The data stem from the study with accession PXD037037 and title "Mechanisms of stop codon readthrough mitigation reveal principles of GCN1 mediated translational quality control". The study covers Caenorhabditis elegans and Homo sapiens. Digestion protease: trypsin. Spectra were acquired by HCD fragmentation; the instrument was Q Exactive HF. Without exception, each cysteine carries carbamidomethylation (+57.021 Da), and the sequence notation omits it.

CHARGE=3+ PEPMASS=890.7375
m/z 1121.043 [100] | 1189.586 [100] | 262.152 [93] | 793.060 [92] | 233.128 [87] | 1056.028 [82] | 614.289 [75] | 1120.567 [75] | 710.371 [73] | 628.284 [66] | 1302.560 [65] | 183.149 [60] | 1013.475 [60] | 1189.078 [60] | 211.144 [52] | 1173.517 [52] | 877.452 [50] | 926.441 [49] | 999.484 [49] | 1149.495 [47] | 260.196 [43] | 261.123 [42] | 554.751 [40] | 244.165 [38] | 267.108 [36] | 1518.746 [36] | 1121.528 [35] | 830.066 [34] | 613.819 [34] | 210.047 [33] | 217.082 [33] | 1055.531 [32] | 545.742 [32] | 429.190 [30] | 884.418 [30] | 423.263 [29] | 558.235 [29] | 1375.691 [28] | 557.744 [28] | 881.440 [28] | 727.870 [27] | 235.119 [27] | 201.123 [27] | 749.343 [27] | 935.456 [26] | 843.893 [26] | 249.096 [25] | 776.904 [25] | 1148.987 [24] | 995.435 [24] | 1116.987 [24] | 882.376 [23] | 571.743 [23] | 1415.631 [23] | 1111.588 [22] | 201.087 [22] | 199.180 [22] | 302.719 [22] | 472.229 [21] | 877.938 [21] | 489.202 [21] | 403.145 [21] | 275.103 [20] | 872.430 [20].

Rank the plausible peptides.
1. IPYPHDHTM[+15.9949]FLECSTDGTEYIK	firm, 99%

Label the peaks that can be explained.
710.371,y6
628.284,b10^2+
1302.560,y11
183.149,a2
1013.475,y9
211.144,b2
1173.517,y10
926.441,y8
1149.495,y19^2+ iso1
260.196,y2
554.751,b9^2+
545.742,b9-18^2+
423.263,y3
749.343,b12^2+
1148.987,y19^2+
1415.631,y12
472.229,b8-18^2+
403.145,internal DGTE